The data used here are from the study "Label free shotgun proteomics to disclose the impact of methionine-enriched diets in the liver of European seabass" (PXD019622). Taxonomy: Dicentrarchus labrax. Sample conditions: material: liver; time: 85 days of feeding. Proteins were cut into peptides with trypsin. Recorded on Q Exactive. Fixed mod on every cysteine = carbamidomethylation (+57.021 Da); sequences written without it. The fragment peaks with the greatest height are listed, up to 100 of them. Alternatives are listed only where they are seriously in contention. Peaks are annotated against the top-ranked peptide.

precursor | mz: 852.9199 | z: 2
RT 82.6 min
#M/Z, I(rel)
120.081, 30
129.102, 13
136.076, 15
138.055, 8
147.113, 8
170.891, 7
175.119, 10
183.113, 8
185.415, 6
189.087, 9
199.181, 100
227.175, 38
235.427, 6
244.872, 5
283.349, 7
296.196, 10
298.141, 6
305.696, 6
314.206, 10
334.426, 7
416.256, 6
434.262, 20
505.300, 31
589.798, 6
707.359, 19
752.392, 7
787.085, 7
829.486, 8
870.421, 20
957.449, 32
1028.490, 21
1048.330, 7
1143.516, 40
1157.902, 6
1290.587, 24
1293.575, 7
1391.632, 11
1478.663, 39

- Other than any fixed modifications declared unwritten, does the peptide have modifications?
  No, none.

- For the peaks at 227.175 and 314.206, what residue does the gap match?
  That is a gap of 87.031, so it matches serine (S) (residue mass 87.032).

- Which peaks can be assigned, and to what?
  y1 +K at 147.113, y4 +SLS at 434.262, y5 +A at 505.300, y7 +SD at 707.359, y8 +Y at 870.421, y9 +S at 957.449, y10 +A at 1028.490, y11 +D at 1143.516, y12 +F at 1290.587, y13 +T at 1391.632, y14 +S at 1478.663, b2 +II at 227.175, b3 +S at 314.206, y1-H2O at 129.102, b3-H2O at 296.196, a2 at 199.181, internal-ST at 189.087, Imm-F at 120.081, Imm-Y at 136.076

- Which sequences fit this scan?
  1. IISTFDASYSDASLSK (firm, 99%)

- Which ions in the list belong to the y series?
  y1, y4, y5, y7, y8, y9, y10, y11, y12, y13 and y14.

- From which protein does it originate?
  Ig-like domain-containing protein (A0A8C4IYC4), residues 74 to 89 (shared; other genes: 1).

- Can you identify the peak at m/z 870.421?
  The signal at m/z 870.421 is annotated y8: the last 8 residues (YSDASLSK), charge 1+.

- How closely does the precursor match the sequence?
  The expected m/z is 852.9200, making the error -0.1 ppm.